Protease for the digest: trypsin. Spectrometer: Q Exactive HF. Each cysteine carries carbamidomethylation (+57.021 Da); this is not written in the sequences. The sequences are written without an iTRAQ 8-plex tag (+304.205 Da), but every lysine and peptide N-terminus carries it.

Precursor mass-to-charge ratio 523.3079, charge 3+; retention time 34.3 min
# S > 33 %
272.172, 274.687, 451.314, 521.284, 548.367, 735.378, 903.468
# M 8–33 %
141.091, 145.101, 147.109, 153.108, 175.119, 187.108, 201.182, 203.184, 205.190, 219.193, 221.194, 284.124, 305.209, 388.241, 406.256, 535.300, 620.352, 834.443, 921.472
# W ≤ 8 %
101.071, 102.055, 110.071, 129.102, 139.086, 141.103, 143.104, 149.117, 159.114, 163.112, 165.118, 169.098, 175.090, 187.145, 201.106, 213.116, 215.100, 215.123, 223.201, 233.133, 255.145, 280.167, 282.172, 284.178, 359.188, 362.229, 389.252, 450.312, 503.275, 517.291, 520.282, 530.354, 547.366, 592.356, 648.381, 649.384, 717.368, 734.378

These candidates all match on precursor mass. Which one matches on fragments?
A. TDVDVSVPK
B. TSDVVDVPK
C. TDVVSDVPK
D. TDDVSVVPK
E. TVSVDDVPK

A (TDVDVSVPK).

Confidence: secure
Ions assigned:
169.10: int. VS-18
187.11: int. VS
215.10: int. DV
274.69: y2^2+
305.21: tag ion
406.26: b1
451.31: y1
503.28: b2-18
521.28: b2
530.35: y2-18
548.37: y2
592.36: a3
620.35: b3
717.37: b4-18
735.38: b4
834.44: b5
903.47: b6-18
921.47: b6